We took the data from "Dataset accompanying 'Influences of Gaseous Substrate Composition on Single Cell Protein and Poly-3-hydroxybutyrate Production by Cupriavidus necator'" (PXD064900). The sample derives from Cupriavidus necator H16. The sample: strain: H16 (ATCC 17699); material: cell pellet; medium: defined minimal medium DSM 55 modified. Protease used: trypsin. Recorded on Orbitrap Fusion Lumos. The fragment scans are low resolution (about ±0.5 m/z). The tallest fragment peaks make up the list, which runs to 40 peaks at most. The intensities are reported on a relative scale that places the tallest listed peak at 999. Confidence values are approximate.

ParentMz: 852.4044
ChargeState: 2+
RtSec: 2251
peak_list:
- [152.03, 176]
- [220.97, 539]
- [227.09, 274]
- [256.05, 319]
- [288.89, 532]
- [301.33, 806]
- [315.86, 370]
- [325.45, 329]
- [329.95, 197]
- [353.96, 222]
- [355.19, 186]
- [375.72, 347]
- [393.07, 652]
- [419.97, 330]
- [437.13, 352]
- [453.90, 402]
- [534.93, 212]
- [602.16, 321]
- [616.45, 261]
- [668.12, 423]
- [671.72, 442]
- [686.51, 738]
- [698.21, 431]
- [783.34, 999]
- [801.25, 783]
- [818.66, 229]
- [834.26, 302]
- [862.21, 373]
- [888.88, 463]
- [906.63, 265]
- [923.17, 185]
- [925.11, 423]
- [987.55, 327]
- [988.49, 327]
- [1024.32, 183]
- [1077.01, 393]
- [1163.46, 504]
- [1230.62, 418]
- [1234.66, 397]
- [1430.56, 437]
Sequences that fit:
1. ATTEAAATGM[+15.9949]PAGSPAQR	0.90
PTMs: oxidation on M10; Elemental formula: C68H114N22O27S; Calculated monoisotopic mass: 1702.7944 Da; Precursor error: -0.1 ppm; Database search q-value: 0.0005; Taxon: Cupriavidus necator; Neutral mass: 1702.794 Da; Order not shown by the fragments: A1-T3, E4-A5, G9-M10, A12-R18
Marked peaks: 783.34 y8, 686.51 y7, 1430.56 y15, 1230.62 y13, 987.55 y10, 256.05 b3-H2O, 616.45 b7